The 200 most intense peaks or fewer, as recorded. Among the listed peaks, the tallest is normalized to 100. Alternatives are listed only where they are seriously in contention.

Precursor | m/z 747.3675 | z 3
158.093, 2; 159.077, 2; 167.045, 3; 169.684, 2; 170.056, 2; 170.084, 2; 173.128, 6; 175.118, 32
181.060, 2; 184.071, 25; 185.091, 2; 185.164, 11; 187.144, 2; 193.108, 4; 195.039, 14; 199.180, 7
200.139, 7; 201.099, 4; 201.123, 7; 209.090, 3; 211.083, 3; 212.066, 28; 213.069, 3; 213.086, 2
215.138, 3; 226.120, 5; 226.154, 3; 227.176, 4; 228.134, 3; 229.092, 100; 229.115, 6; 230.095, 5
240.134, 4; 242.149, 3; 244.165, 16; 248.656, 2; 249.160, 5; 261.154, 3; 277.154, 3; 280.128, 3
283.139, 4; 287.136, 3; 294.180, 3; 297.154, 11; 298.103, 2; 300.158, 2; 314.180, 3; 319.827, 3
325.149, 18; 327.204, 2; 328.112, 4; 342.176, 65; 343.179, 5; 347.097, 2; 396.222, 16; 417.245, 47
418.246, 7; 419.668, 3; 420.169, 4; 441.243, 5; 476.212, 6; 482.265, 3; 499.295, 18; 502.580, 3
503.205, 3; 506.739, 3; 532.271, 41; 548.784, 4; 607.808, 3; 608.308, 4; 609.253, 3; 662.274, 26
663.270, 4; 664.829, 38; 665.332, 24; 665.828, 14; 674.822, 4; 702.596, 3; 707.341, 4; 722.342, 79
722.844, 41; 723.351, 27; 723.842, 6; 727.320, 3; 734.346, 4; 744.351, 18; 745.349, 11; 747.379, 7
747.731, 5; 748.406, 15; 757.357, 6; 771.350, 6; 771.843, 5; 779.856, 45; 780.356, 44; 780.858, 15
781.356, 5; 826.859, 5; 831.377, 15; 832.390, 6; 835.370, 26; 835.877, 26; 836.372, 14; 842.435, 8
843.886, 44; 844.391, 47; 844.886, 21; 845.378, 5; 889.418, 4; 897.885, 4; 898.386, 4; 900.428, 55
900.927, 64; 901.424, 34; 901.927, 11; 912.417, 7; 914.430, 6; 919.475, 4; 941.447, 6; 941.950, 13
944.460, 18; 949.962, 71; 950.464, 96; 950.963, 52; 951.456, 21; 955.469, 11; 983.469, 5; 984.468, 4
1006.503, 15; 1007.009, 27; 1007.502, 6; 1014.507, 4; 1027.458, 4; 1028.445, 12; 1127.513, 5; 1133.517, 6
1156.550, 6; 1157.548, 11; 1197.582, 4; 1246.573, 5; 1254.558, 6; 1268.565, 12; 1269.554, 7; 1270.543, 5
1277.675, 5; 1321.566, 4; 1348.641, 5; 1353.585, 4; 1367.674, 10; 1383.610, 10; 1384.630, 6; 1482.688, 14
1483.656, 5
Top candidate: NNIVIQN[Deamidated]DNNRLSPDDIER 0.99
Modified residues: deamidation on N7; Chemical formula: C91H150N30O36; Monoisotopic mass: 2239.0829 Da; Mass error: -1.0 ppm; Backbone bonds with an ion: 14 of 18; Source protein: HSPA5 (MEDL_40066, A0A8S3T5E1); Position in protein: 539-557; Taxon: Mytilus edulis; Observed mass: 2239.081 Da
What each peak is: y1 at 175.118; y3 at 417.245; y4 at 532.271; y6 at 744.351; y7 at 831.377; y8 at 944.460; y10(2+) at 607.808; y11(2+) at 664.829; y12(2+) at 722.342; y13(2+) at 779.856; y14(2+) at 843.886; y15(2+) at 900.428; y16(2+) at 949.962; y17(2+) at 1006.503; b2 at 229.092; b3 at 342.176; b4 at 441.243; y1-NH3 at 158.093; y2-NH3 at 287.136; y6-NH3 at 727.320; y10-NH3 at 1197.582; y13-NH3(2+) at 771.350; y14-NH3(2+) at 835.370; y16-NH3(2+) at 941.447; b2-H2O at 211.083; b2-NH3 at 212.066; b3-NH3 at 325.149; a2 at 201.099; a3 at 314.180; int LS-CO at 173.128; int SP at 185.091; int NI-CO at 200.139; int LS at 201.123; int PD at 213.086; int NI at 228.134; int IQ at 242.149; int NIV at 327.204; int PDD at 328.112; b2-NH3 isotope at 213.069; b2 isotope at 230.095; b3 isotope at 343.179; y3 isotope at 418.246; y10(2+) isotope at 608.308; y11(2+) isotope at 665.332; y11(2+) 2nd isotope at 665.828; y12(2+) isotope at 722.844; y12(2+) 2nd isotope at 723.351; y6 isotope at 745.349; y13(2+) isotope at 780.356; y13(2+) 2nd isotope at 780.858; y13(2+) 3rd isotope at 781.356; y14-NH3(2+) isotope at 835.877; y14-NH3(2+) 2nd isotope at 836.372; y14(2+) isotope at 844.391; y14(2+) 2nd isotope at 844.886; y15(2+) isotope at 900.927; y15(2+) 2nd isotope at 901.424; y15(2+) 3rd isotope at 901.927; y16-NH3(2+) isotope at 941.950; y16(2+) isotope at 950.464; y16(2+) 2nd isotope at 950.963; y16(2+) 3rd isotope at 951.456; y17(2+) isotope at 1007.009; y17(2+) 2nd isotope at 1007.502

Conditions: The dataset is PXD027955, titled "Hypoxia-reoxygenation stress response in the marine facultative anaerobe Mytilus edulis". Origin (species): Mytilus edulis. Recorded for this sample: material: digestive gland mitochondria; extract: phosphoprotein enrichment; treatment: hypoxia-reoxygenation (10 min anoxia, 15 min reoxygenation). Proteins were digested with trypsin. MS used: Q Exactive.